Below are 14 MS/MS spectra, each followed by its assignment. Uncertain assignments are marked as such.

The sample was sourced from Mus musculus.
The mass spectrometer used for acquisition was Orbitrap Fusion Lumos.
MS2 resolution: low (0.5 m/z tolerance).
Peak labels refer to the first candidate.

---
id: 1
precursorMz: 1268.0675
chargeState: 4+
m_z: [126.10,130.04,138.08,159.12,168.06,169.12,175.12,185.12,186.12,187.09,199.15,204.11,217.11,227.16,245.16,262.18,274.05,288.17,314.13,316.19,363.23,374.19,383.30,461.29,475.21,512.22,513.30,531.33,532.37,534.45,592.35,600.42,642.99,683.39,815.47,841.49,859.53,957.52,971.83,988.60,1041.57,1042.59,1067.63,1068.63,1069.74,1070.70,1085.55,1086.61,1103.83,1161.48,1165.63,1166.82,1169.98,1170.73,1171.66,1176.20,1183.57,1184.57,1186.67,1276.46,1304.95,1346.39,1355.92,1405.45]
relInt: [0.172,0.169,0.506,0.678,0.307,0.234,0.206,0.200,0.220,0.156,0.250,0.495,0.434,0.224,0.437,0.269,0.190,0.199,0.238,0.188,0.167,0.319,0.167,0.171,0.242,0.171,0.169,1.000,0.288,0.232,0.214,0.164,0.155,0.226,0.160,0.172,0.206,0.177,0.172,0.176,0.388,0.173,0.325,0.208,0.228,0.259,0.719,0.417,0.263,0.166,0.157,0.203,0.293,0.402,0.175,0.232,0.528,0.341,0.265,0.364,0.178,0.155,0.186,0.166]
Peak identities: nothing assigned
Leading candidate: unidentified
Precursor neutral mass: 5068.241 Da

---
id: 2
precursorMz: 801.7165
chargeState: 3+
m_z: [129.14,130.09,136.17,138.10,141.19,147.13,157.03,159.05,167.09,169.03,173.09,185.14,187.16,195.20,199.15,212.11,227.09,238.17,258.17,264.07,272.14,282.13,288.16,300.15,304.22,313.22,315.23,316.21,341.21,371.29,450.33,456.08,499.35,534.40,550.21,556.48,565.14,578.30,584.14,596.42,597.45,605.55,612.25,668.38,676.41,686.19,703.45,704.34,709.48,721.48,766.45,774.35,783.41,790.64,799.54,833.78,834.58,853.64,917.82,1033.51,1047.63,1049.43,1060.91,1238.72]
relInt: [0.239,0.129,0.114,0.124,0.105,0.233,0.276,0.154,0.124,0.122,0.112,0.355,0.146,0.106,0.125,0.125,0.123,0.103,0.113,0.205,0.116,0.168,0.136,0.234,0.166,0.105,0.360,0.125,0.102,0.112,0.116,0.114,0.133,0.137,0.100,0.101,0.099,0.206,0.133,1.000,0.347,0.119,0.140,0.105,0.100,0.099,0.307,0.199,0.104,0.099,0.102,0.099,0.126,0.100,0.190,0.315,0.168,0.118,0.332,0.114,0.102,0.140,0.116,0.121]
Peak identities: nothing assigned
Leading candidate: not identified
Precursor neutral mass: 2402.128 Da

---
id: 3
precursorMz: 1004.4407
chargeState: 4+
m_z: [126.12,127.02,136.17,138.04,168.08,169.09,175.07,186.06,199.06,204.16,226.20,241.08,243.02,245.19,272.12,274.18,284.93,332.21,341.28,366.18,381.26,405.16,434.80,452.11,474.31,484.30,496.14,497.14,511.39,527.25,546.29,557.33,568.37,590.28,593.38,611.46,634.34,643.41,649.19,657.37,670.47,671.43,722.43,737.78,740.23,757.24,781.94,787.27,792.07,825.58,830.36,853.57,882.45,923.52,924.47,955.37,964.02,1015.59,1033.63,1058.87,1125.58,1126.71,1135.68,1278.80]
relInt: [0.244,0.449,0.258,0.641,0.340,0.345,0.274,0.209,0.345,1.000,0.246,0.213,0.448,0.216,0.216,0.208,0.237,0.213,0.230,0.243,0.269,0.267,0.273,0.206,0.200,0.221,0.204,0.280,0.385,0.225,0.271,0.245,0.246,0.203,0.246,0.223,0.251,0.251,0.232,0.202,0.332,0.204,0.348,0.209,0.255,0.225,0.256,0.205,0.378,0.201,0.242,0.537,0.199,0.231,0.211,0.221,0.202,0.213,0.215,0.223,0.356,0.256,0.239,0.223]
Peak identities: nothing assigned
Leading candidate: not identified
Precursor neutral mass: 4013.734 Da

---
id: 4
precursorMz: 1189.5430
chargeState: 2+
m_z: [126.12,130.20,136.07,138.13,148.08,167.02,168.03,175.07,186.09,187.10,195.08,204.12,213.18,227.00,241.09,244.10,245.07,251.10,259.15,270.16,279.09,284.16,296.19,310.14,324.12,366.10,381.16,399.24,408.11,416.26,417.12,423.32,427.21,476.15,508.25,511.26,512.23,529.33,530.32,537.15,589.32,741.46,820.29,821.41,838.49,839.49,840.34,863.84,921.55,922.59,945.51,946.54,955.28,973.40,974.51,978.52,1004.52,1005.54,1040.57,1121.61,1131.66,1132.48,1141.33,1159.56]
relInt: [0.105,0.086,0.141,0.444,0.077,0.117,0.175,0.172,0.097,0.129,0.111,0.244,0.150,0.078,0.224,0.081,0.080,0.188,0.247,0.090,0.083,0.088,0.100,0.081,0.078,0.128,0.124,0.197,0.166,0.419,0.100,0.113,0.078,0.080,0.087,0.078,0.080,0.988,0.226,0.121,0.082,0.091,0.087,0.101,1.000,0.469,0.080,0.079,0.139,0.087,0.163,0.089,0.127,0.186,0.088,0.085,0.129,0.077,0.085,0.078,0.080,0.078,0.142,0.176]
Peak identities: nothing assigned
Leading candidate: no confident match
Precursor neutral mass: 2377.071 Da

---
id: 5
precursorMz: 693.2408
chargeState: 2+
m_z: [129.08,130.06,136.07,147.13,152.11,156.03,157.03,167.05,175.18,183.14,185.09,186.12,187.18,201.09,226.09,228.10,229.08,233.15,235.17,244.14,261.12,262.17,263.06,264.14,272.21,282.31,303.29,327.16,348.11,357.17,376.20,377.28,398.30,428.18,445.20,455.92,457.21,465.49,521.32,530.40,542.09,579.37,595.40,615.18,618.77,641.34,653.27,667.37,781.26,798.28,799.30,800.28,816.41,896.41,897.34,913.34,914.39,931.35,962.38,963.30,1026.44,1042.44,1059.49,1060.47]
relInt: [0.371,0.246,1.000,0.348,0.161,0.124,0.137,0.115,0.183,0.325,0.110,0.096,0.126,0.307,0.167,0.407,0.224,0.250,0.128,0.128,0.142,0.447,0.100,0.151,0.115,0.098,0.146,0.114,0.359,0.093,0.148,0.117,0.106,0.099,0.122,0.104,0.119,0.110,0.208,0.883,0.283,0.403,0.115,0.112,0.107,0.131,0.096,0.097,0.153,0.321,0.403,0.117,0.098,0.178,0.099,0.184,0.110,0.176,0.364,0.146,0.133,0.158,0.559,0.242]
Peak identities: nothing assigned
Leading candidate: no confident match
Precursor neutral mass: 1384.467 Da

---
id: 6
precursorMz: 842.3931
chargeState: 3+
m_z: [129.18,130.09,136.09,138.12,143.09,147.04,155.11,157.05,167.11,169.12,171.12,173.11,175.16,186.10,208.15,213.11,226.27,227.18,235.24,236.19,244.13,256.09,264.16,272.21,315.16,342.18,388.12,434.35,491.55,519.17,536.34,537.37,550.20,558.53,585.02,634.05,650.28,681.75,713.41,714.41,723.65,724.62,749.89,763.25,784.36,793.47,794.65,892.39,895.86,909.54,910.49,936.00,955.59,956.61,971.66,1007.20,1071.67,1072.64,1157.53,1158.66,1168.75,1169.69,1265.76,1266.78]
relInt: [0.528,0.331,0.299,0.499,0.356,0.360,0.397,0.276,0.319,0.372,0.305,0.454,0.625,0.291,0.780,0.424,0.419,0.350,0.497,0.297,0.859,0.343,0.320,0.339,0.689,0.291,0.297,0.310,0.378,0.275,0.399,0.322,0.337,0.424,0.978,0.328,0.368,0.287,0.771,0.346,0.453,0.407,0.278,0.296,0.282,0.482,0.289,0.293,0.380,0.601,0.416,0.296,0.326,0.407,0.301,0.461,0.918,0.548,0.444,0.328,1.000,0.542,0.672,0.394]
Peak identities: y1+ = 175.16 | y12++ = 585.02 | y14++ = 681.75 | b7+ = 713.41 | b7+ isotope = 714.41 | b17-H3PO4++ = 784.36 | b9-NH3+ = 892.39 | b9+ = 909.54 | b9+ isotope = 910.49 | y11+ = 1071.67 | y11+ isotope = 1072.64 | y12+ = 1168.75 | y12+ isotope = 1169.69 | y13+ = 1265.76 | y13+ isotope = 1266.78
Leading candidate: HNESSTGPVSS(+79.97)PPPPGGPLTLSSSR - 60% or HNESSTGPVS(+79.97)SPPPPGGPLTLSSSR - 20%
Precursor neutral mass: 2524.157 Da

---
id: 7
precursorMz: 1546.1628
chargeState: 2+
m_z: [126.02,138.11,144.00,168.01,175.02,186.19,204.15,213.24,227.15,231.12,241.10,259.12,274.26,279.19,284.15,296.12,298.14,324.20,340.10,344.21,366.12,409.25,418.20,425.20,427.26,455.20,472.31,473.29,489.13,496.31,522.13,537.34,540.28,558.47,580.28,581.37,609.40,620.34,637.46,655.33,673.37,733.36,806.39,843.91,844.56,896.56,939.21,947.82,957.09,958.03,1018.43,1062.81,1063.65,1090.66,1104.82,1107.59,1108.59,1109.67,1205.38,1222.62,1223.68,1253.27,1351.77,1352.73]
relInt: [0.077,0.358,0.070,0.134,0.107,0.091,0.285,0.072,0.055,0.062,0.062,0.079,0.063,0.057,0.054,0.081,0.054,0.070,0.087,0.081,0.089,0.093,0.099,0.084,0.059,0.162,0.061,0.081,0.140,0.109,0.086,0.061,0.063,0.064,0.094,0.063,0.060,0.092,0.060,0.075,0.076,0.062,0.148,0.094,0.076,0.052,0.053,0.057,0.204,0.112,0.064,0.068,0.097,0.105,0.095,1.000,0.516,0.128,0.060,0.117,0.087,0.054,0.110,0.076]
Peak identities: y1+ = 175.02 | b3-H2O+ = 340.10 | y3+ = 418.20 | b4-H2O+ = 455.20 | y4-NH3+ = 472.31 | b4+ = 473.29 | y4+ = 489.13 | a5+ = 558.47 | y5+ = 620.34 | b6-H2O+ = 655.33 | b6+ = 673.37 | y6+ = 733.36 | y14++ = 843.91 | y7+ = 896.56 | y16++ = 957.09 | y9-NH3+ = 1090.66 | y19-H3PO4++ = 1104.82 | y9+ = 1107.59 | y9+ isotope = 1108.59 | y10+ = 1222.62 | y10+ isotope = 1223.68 | b22-H3PO4++ = 1253.27 | y11+ = 1351.77 | y11+ isotope = 1352.73
Leading candidate: ELDDISLT(+79.97)PDPEPTHEDPNYLMANER - 90% or ELDDIS(+79.97)LTPDPEPTHEDPNYLMANER - 5%
Mass error: -1.8 ppm
Protein's organism: Mus musculus
Precursor neutral mass: 3090.311 Da
Order taken from the database: E1-D4, I5-S6, L7-D10, P11-E12, P13-H15, P18-N19, N24-E25

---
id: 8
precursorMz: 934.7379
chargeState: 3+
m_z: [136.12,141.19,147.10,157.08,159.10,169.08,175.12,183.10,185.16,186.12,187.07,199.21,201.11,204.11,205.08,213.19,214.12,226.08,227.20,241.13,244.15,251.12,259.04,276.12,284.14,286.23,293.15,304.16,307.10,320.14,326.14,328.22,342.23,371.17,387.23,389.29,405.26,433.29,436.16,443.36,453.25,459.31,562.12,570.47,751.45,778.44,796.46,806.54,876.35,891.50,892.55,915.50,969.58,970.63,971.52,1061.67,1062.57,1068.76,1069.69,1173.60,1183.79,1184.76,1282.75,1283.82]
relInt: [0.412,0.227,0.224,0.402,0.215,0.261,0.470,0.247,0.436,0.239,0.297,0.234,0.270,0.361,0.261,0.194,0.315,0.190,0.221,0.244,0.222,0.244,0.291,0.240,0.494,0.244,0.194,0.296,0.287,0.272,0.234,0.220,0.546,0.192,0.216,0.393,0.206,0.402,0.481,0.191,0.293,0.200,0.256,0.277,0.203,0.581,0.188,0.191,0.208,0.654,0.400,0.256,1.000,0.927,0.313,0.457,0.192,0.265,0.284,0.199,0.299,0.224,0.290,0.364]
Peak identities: nothing assigned
Leading candidate: none found
Precursor neutral mass: 2801.192 Da

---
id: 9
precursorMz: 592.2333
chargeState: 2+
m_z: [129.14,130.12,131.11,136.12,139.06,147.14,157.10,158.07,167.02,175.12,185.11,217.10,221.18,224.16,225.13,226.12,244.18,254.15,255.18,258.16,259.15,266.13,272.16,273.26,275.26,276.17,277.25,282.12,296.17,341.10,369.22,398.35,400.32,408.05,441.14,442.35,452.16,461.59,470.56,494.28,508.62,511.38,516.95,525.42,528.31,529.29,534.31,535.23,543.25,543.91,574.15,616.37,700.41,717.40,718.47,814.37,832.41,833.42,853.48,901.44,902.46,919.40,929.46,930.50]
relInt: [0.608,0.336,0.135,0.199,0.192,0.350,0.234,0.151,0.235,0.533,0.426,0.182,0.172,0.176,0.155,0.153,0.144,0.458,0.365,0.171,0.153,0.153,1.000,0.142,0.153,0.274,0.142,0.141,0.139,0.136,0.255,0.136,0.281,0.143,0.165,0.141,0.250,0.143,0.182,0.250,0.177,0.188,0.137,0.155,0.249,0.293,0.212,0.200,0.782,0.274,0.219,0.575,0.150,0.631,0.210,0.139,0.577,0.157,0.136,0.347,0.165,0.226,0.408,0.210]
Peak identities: y1-H2O+ = 157.10 | b2-H3PO4+ = 167.02 | y1+ = 175.12 | b3-H3PO4+ or y2-H2O+ = 254.15 | y2+ = 272.16 | b4-H3PO4+ = 369.22 | y3+ = 400.32 | y4+ = 529.29 | precursor-H3PO4++ = 543.25 | y5+ = 616.37 | y6+ = 717.40 | y6+ isotope = 718.47 | b8-H3PO4+ or y7-H2O+ = 814.37 | y7+ = 832.41 | y7+ isotope = 833.42 | y8+ = 919.40
Leading candidate: S(+79.97)PSDTSEQPR - 95%
Mass error: -2.8 ppm
Protein's organism: Mus musculus
Precursor neutral mass: 1182.452 Da
Order taken from the database: S1-P2

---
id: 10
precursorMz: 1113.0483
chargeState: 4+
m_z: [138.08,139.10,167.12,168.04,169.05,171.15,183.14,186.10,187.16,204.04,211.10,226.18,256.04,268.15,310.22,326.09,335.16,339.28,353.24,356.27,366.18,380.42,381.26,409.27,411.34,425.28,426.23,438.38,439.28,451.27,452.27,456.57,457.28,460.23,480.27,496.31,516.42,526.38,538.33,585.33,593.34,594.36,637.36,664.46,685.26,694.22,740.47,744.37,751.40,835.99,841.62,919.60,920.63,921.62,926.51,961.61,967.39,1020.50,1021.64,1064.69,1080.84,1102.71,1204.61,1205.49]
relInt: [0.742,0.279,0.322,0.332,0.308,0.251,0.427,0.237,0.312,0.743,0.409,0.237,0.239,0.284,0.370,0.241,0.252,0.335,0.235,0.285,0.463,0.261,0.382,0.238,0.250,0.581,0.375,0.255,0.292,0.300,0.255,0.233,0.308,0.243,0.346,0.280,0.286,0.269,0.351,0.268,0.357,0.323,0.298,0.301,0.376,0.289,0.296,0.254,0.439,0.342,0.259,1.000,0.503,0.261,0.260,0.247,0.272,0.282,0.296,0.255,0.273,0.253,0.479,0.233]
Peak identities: nothing assigned
Leading candidate: no peptide assigned
Precursor neutral mass: 4448.164 Da

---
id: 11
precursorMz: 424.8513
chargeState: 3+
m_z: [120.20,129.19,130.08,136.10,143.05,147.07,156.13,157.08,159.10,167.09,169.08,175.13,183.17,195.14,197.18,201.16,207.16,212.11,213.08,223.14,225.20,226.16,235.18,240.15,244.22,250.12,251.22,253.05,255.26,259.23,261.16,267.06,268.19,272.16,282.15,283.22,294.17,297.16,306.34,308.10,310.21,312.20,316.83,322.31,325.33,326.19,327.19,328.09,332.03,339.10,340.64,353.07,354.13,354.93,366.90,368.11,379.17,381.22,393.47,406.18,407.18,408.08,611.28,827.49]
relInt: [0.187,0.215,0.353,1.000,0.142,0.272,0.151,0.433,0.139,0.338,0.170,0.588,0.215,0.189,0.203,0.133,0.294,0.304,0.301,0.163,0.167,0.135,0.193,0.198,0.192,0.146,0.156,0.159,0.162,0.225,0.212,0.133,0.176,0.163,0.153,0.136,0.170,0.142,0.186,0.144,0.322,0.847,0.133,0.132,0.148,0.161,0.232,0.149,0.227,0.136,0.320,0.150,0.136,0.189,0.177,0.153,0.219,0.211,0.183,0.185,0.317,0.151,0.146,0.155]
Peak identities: imm(F) = 120.20 | imm(Y) = 136.10 | y1-H2O+ or y2++ = 157.08 | y1+ = 175.13 | a2+ = 207.16 | b2+ = 235.18 | y2-H2O+ = 294.17 | y5++ = 306.34 | y2+ = 312.20 | y6-H3PO4++ = 340.64 | y5+ = 611.28
Leading candidate: YALFS(+79.97)PSDHR - 98%
Mass error: -1.2 ppm
Protein's organism: Mus musculus
Precursor neutral mass: 1271.532 Da
Order taken from the database: Y1-A2, L3-S5, P6-D8

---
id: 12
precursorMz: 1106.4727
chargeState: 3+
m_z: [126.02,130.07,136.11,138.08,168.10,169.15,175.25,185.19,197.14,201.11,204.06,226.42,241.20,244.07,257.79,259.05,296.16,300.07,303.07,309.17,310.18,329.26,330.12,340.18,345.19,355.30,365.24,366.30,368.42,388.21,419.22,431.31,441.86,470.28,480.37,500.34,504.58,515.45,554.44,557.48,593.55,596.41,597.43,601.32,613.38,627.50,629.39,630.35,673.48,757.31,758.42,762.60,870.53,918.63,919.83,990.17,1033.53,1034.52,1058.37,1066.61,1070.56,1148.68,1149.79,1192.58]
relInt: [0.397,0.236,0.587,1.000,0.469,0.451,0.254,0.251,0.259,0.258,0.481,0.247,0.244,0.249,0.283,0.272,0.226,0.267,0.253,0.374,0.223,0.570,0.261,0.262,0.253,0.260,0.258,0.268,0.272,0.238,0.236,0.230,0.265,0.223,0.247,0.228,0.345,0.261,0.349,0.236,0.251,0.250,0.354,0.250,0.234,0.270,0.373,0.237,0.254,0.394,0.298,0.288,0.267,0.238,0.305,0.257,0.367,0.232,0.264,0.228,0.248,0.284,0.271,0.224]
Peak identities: nothing assigned
Leading candidate: none found
Precursor neutral mass: 3316.396 Da

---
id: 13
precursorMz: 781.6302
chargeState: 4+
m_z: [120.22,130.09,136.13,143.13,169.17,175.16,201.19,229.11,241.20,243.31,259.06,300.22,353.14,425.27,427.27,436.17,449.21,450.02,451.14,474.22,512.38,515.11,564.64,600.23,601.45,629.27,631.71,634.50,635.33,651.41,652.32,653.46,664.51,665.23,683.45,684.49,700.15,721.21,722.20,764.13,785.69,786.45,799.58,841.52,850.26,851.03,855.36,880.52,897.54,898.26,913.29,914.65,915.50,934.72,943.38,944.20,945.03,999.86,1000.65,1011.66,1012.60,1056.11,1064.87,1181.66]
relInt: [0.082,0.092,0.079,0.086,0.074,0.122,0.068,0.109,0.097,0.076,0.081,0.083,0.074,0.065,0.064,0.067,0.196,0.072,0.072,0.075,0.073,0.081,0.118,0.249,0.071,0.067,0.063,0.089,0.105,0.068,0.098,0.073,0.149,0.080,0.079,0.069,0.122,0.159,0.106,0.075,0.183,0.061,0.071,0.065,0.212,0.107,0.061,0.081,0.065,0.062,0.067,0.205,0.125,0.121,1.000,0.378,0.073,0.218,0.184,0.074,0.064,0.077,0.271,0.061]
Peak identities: imm(F) = 120.22 | y1+ = 175.16 | a2+ = 241.20 | b4-H2O+ or b8++ = 449.21 | y4+ = 474.22 | y9++ = 515.11 | y10++ = 564.64 | b6+ = 651.41 | b7-H3PO4+ = 652.32 | y12++ = 664.51 | y6-NH3+ = 683.45 | y6+ = 700.15 | y13++ = 721.21 | y14++ = 785.69 | b8-H3PO4+ = 799.58 | y15++ = 850.26 | b8+ = 897.54 | y16++ = 914.65 | y17++ = 943.38 | y18++ = 999.86 | y11-NH3+ = 1181.66
Leading candidate: TS(+79.97)PTPSVFVELGEEELEAVTARPEAVER at M+1 - 40% or TSPT(+79.97)PSVFVELGEEELEAVTARPEAVER at M+1 - 25% or TSPTPS(+79.97)VFVELGEEELEAVTARPEAVER at M+1 - 20% or T(+79.97)SPTPSVFVELGEEELEAVTARPEAVER at M+1 - 10%
Protein's organism: Mus musculus
Precursor neutral mass: 3122.492 Da (M+1 peak)

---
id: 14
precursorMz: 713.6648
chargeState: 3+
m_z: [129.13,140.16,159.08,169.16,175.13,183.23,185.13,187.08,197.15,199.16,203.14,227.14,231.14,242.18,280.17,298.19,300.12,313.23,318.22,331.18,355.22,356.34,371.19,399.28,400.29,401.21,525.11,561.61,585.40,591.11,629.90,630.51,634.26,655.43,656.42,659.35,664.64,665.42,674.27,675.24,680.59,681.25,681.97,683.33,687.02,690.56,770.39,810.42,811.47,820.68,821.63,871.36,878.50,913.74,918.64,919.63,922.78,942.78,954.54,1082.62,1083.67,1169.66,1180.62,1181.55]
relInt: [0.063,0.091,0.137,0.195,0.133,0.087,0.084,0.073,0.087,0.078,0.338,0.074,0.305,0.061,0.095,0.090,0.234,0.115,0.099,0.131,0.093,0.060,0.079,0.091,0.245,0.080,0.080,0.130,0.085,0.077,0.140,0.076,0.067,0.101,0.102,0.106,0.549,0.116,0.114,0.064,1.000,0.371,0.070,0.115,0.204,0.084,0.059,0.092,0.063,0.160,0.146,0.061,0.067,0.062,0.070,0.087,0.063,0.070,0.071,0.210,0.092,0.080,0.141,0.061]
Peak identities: y1-H2O+ = 129.13 | a2+ = 203.14 | b2+ = 231.14 | b3-H2O+ = 300.12 | y3-H2O+ = 313.23 | b3+ = 318.22 | y3+ = 331.18 | b4-H2O+ = 399.28 | y4-H3PO4+ or y8-H3PO4++ = 400.29 | y12-H3PO4++ = 585.40 | y11++ = 591.11 | b14-H2O++ = 656.42 | precursor-H3PO4+++ = 681.25 | y13-H2O++ = 681.97 | y7+ = 810.42 | y9+ = 954.54 | y11-H3PO4+ = 1082.62 | y11-H3PO4+ isotope = 1083.67 | y12-H3PO4+ = 1169.66 | y11+ = 1180.62 | y11+ isotope = 1181.55
Leading candidate: TESVTSGPLSPEGSPSKS(+79.97)PSK - 70% or TESVTSGPLSPEGSPS(+79.97)KSPSK - 15% or TESVTSGPLSPEGS(+79.97)PSKSPSK - 10%
Protein's organism: Mus musculus
Precursor neutral mass: 2137.973 Da